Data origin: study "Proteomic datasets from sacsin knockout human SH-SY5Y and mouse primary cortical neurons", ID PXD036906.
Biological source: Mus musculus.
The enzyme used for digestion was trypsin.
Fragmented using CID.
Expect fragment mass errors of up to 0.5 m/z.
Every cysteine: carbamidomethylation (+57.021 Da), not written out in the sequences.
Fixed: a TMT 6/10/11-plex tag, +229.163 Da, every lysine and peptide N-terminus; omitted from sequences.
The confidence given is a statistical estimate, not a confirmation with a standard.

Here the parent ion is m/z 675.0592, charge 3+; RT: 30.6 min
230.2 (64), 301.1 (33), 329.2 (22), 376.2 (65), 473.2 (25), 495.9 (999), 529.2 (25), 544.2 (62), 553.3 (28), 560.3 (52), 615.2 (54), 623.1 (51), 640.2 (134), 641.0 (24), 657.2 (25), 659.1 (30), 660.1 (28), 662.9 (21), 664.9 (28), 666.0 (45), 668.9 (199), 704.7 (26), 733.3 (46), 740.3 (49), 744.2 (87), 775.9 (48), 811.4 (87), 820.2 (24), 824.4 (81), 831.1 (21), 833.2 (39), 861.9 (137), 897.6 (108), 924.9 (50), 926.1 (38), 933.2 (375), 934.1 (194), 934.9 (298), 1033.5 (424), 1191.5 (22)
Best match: ATAAAESSDGSIKK, probability 99%
PTMs: only the fixed ones; Elemental formula: C78[13C]12H154N19[15N]3O29; Theoretical neutral mass: 2022.1566 Da; Precursor mass error: -0.4 ppm; Cleavages seen: 12 of 13; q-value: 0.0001; Source protein: Kalirin (Kalrn, A2CG49); Residues: 2358-2371; Taxon: Mus musculus; Measured neutral mass: 2022.156 Da; Residues the ladder does not order: S11-I12
Annotated peaks:
y5++: 495.9
b9: 1033.5
y4: 933.2
precursor-H2O+++: 668.9
y4 13C: 934.1
y13++: 861.9
y8++: 640.2
b6: 744.2
y12++: 811.4
b13++: 824.4
y1: 376.2
b4: 544.2
b5: 615.2
y10++: 740.3
y11++: 775.9
y2: 733.3
b1: 301.1
y6++: 553.3
y9++: 704.7
b3: 473.2
b7: 831.1